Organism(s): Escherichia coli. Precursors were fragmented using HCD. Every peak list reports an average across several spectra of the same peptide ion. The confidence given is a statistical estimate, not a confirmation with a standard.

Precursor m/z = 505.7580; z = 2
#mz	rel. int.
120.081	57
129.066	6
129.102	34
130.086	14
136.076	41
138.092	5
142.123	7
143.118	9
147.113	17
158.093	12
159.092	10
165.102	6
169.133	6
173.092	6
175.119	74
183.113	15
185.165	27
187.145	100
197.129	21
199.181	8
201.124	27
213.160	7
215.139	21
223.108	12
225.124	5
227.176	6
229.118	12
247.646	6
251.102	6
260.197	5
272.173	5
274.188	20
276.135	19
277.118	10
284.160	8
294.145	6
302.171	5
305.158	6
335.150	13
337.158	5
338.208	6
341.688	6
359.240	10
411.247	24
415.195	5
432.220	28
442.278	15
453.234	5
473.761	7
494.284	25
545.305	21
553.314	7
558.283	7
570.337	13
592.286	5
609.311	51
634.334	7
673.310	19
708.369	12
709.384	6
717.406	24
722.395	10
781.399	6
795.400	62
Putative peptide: Q[Gln->pyro-Glu]LIDM[Oxidation]HVR (99%)
Mods: cyclisation to pyroglutamate on Q1 and oxidation on M5; Chemical formula: C43H71N13O13S; Cleavages seen: 6 of 7; Species: Escherichia coli
Ion assignments:
* 175.119 = y1
* 609.311 = y5-64
* 494.284 = y4-64
* 411.247 = y3
* 197.129 = a2
* 274.188 = y2
* 673.310 = y5
* 158.093 = y1-17
* 722.395 = y6-64
* 558.283 = y4
* 473.761 = p-64^2
* 305.158 = y5-64^2
* 338.208 = b3
* 337.158 = y5^2
* 225.124 = b2
* 453.234 = b4